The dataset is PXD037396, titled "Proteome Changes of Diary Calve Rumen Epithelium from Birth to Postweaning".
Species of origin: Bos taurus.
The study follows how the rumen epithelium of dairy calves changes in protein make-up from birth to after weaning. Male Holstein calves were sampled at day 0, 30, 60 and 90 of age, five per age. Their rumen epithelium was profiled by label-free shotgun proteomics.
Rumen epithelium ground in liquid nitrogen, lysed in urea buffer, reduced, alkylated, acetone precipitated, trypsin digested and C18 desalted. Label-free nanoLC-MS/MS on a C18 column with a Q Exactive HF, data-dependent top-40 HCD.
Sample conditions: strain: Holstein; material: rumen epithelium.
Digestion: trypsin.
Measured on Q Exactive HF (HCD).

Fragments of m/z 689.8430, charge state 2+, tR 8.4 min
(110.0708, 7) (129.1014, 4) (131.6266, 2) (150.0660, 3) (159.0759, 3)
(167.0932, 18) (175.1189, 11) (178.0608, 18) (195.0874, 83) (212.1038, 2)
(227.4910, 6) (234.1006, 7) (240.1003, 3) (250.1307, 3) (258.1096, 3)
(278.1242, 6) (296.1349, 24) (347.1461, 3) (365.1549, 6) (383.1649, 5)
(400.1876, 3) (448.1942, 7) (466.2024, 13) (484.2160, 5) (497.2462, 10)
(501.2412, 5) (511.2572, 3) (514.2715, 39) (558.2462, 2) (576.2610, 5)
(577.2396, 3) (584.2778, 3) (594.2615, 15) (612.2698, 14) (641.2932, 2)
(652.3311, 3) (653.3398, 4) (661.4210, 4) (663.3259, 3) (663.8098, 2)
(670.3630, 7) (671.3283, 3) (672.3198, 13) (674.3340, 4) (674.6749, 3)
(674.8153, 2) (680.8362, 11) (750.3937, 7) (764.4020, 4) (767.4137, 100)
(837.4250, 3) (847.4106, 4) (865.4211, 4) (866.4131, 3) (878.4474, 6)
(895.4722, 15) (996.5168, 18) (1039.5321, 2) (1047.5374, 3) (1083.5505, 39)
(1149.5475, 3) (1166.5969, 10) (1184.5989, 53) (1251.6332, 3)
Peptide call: GHTSTQPGVPNQR (prob. 0.99)
Precursor mass error: -2.5 ppm
Share of listed intensity explained: 80%
Organism: Bos taurus
Order not fixed by the main ion series: G1-H2, G8-V9, P10-Q12
Peak identities: imm H (110.0708) | a2 (167.0932) | y1 (175.1189) | b2 (195.0874) | internal PN (212.1038) | b3-H2O (278.1242) | b3 (296.1349) | b4-H2O (365.1549) | b4 (383.1649) | b5-H2O (466.2024) | b5 (484.2160) | y4-NH3 (497.2462) | y4 (514.2715) | a6 (584.2778) | b6-H2O (594.2615) | b6 (612.2698) | y12-H2O 2+ (652.3311) | y6-NH3 (653.3398) | y6 (670.3630) | parent-H2O 2+ (680.8362) | y7-NH3 (750.3937) | y7 (767.4137) | a9 (837.4250) | b9-H2O (847.4106) | b9 (865.4211) | y8-NH3 (878.4474) | y8 (895.4722) | y9 (996.5168) | y10 (1083.5505) | y11-H2O (1166.5969) | y11 (1184.5989)